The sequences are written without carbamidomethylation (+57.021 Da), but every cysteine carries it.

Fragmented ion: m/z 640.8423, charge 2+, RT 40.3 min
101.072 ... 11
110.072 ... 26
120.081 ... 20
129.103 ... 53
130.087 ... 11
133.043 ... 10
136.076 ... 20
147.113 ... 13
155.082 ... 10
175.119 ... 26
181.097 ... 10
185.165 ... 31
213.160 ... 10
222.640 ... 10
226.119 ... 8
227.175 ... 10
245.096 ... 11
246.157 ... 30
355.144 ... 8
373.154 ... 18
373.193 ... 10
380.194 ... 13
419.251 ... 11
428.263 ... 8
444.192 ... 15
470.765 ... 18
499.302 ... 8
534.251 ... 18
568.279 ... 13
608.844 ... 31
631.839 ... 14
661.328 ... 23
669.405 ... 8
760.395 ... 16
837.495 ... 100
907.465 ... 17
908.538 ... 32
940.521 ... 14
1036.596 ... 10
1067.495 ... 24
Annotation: 175.119 y1, 428.263 y4, 499.302 y5, 669.405 y7, 837.495 y9, 419.251 y9++, 908.538 y10, 1036.596 y11, 245.096 b2, 373.154 b3, 444.192 b4, 181.097 b2-CH4SO, 355.144 b3-H2O, 380.194 b4-CH4SO, 608.844 parent-CH4SO++, 631.839 parent-H2O++, 226.119 int PAG, 101.072 Imm-Q
Match: M[Oxidation]PQAPAGLAGPVR
Est. probability: 0.99
Modified residues: oxidation on M1
Formula: C55H93N17O16S
Error: -0.5 ppm
Share of listed intensity explained: 46%
Cleavages seen: 7 of 12
Protein match: Small nuclear ribonucleoprotein-associated proteins B and B' (SNRPB, P14678)
Position in protein: 120-132
Neutral mass: 1279.670 Da
Stretches of unproven order: M1-P2, P5-A6, G7-L8, G10-V12

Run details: Sampled organism(s): Homo sapiens. Sample details: material: bladder tissue; method: LC-MS/MS, Q Exactive HF. Fragmentation | HCD.